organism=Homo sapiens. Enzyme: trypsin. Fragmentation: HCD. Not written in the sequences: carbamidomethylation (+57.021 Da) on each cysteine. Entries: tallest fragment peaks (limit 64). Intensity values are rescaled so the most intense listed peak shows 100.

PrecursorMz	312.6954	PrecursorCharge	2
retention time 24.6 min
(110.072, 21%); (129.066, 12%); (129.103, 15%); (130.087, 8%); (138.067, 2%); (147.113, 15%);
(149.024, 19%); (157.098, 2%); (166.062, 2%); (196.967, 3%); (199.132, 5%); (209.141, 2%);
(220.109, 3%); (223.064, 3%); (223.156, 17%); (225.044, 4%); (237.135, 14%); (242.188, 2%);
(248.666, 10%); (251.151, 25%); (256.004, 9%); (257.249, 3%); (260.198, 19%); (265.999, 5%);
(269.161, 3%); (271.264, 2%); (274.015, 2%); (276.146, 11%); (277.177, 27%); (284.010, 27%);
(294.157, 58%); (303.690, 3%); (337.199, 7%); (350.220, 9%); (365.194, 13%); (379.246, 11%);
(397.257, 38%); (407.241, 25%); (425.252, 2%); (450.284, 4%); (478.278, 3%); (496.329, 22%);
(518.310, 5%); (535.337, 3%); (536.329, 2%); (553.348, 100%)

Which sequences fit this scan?
1. AGVHIK	0.99

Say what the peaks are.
[(110.072, "H immonium"), (129.066, "b2"), (129.103, "y1-H2O"), (130.087, "y1-NH3"), (147.113, "y1"), (157.098, "int GV"), (209.141, "int VH-CO"), (223.156, "int HI-CO"), (237.135, "int VH"), (242.188, "y2-H2O"), (248.666, "y4^2"), (251.151, "int HI"), (260.198, "y2"), (277.177, "y5^2"), (294.157, "int GVH"), (303.690, "precursor-H2O^2"), (337.199, "a4"), (350.220, "int VHI"), (365.194, "b4"), (379.246, "y3-H2O"), (397.257, "y3"), (407.241, "int GVHI"), (450.284, "a5"), (478.278, "b5"), (496.329, "y4"), (553.348, "y5")]

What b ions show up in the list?
b2, b4 and b5.

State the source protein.
Creatine kinase U-type, mitochondrial (CKMT1A, P12532), residues 326 to 331 (shared; other genes: 1).

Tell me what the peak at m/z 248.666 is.
The ion y4^2 gives the peak at m/z 248.666; it corresponds to the last 4 residues (VHIK), charge 2+.

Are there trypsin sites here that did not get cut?
None.